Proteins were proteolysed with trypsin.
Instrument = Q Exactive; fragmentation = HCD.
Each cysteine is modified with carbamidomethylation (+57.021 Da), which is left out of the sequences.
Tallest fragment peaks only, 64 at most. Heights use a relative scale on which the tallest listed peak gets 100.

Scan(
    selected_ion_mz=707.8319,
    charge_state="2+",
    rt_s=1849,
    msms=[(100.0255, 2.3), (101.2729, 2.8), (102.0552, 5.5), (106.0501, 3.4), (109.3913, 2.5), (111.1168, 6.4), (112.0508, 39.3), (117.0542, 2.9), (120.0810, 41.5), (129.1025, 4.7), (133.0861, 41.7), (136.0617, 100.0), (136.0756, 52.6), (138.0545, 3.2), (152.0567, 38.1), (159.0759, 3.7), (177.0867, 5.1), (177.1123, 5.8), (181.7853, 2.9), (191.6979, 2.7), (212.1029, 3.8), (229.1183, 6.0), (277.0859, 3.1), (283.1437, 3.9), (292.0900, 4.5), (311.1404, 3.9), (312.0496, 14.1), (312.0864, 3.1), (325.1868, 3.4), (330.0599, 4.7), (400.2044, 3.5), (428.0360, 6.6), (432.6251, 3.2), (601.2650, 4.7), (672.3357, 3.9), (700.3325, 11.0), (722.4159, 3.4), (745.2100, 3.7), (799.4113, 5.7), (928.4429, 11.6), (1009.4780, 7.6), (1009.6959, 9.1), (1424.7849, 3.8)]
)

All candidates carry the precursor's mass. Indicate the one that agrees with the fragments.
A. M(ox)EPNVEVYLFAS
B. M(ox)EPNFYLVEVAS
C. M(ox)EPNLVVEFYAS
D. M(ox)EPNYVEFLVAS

C - M(ox)EPNLVVEFYAS.

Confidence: high, 99%
Assignments: imm(Y) (136.0756), imm(F) (120.0810), b8 (928.4429), b6 (700.3325), imm(E) (102.0552), y2 (177.0867), b5 (601.2650), a6 (672.3357), y2-H2O (159.0759), internal-PNL (325.1868), y1 (106.0501), b2 (277.0859)